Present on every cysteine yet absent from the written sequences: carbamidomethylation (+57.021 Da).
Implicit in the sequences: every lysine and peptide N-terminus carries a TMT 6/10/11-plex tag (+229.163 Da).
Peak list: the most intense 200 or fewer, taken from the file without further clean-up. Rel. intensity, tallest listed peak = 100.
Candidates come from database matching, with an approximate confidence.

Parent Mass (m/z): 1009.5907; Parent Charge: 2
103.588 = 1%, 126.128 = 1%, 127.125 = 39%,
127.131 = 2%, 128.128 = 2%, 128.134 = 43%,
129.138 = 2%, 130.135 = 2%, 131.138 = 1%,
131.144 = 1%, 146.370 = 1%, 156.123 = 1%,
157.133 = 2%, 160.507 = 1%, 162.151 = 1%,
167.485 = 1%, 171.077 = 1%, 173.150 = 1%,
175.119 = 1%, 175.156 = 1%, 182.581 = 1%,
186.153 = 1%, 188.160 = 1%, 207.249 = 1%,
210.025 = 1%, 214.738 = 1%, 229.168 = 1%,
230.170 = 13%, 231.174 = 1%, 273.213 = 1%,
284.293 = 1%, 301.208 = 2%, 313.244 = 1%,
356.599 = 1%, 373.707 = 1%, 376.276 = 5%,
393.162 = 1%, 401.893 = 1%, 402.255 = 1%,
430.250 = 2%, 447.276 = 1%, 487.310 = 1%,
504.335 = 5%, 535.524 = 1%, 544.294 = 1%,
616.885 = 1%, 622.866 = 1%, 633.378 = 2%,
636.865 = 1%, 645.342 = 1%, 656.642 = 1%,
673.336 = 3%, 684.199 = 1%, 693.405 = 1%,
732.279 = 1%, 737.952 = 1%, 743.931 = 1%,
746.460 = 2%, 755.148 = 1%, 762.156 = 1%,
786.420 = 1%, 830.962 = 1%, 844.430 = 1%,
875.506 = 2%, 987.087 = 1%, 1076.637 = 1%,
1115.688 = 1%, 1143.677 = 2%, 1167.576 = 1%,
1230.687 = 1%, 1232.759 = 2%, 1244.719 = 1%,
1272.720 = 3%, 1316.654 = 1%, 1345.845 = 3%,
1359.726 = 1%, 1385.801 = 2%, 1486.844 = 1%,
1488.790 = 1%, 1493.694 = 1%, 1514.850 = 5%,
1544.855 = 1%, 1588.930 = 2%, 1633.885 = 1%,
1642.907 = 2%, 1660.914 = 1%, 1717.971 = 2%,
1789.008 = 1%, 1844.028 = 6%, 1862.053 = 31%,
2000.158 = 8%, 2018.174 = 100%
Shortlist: {"AENELKELEQK": "99%"}
Modifications: only the fixed ones
Chemical formula: C80[13C]12H155N18[15N]3O28
Calculated mass: 2017.1664 Da
Explained intensity: 80%
Cleavages seen: 10 of 10
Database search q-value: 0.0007
Species: Homo sapiens
Neutral mass: 2017.167 Da
Explained peaks:
reporter ion 126.128
reporter ion 127.125
reporter ion 127.131
reporter ion 128.128
reporter ion 128.134
reporter ion 129.138
reporter ion 130.135
reporter ion 131.138
reporter ion 131.144
tag ion 230.170
tag ion+i 231.174
a1 273.213
b1 301.208
y1 376.276
a2 402.255
b2 430.250
y2-NH3 487.310
y2 504.335
b3 544.294
y6²⁺ 616.885
y3 633.378
b7²⁺ 636.865
a4 645.342
b4 673.336
b8²⁺ 693.405
y8²⁺ 737.952
y4 746.460
b5 786.420
y5 875.506
a6 1115.688
b6 1143.677
y6 1232.759
a7 1244.719
b7 1272.720
y7 1345.845
b8 1385.801
a9 1486.844
b9 1514.850
y9 1588.930
b10 1642.907
y10 1717.971
p 2018.174

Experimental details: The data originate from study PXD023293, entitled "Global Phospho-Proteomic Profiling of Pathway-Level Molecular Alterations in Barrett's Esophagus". The sample was taken from Homo sapiens. Recorded for this sample: material: esophageal biopsy; multiplexed: Barrett's esophagus, paired adjacent normal and non-Barrett's control biopsies. Protein digestion was performed with trypsin. Tandem mass spectra were obtained on Q Exactive HF-X. The software merged each recognised isotope cluster into one peak at charge 1.